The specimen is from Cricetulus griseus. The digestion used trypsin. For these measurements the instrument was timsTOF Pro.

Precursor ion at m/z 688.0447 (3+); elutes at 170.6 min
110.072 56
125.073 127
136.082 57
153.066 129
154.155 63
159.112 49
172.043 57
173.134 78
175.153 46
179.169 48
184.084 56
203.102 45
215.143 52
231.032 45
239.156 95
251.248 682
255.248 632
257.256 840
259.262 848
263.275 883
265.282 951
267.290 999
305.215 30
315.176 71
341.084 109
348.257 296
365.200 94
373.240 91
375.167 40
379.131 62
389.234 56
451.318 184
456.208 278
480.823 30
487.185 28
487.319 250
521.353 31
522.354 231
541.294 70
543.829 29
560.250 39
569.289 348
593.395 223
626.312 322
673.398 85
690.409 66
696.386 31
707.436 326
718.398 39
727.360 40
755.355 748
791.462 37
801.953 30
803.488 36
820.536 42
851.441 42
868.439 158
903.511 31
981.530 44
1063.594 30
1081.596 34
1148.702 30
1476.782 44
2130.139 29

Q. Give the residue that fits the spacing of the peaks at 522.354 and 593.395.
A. Gap 71.041: alanine (A), residue mass 71.037.

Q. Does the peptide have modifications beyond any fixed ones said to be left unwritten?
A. Yes, the peptide bears a TMTpro tag on the N-terminus, trioxidation on C1, carbamidomethylation on C7 and a TMTpro tag on K13.

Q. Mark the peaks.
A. 451.318: y1 +K[TMTpro], 522.354: y2 +A, 593.395: y3 +A, 707.436: y4 +N, 1081.596: y7 +C[Carbamidomethyl]TL, 541.294: y7^2, 456.208: b1 +[TMTpro]-C[Trioxidation], 569.289: b2 +L, 626.312: b3 +G, 755.355: b4 +E, 868.439: b5 +L, 981.530: b6 +I, 690.409: y4-NH3, 803.488: y5-NH3, 1063.594: y7-H2O, 1476.782: y11-NH3, 727.360: a4, 375.167: int. IC[Carbamidomethyl]T, 305.215: intact tag

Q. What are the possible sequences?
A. {"[TMTpro]-C[Trioxidation]LGELIC[Carbamidomethyl]TLNAAK[TMTpro]": 0.90}

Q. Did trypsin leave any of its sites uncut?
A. The peptide contains none.